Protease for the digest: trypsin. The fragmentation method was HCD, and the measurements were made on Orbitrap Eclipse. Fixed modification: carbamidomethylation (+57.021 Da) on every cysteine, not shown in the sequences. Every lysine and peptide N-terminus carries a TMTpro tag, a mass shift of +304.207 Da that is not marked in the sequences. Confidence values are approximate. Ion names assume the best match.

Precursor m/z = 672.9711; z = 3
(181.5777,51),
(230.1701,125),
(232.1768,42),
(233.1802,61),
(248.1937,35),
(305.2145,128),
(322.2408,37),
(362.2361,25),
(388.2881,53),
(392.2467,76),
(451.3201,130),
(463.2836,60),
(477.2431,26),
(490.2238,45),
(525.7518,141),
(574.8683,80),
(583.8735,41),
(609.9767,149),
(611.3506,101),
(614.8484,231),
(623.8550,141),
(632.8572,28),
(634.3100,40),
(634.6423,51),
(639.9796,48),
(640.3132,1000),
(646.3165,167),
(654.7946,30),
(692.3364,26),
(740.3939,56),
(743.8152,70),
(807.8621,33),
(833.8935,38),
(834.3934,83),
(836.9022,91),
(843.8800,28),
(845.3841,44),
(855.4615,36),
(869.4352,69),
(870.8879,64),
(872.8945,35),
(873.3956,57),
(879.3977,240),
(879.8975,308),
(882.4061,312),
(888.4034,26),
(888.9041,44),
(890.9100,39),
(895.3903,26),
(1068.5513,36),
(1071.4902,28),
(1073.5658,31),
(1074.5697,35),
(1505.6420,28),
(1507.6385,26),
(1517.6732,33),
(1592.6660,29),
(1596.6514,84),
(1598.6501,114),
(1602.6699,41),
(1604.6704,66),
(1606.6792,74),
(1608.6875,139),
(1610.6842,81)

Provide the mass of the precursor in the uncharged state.
That works out to 2015.891 Da: (m/z − 1.00728) × 3.

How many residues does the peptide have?
It contains 11 residues.

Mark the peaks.
y1 = 451.3201, y2 = 611.3506, y3 = 740.3939, y4 = 869.4352, y6 = 1071.4902, b1 = 362.2361, b2 = 463.2836, b4-H3PO4 = 692.3364, b7-H3PO4^2+ = 525.7518, b9-H3PO4^2+ = 654.7946, precursor-H3PO4^3+ = 640.3132, intact tag = 305.2145

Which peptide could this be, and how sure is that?
GTCS(+79.97)RSDEECK
Match confidence: 0.85
Lower-ranked matches: GTCSRS(+79.97)DEECK, probability 0.10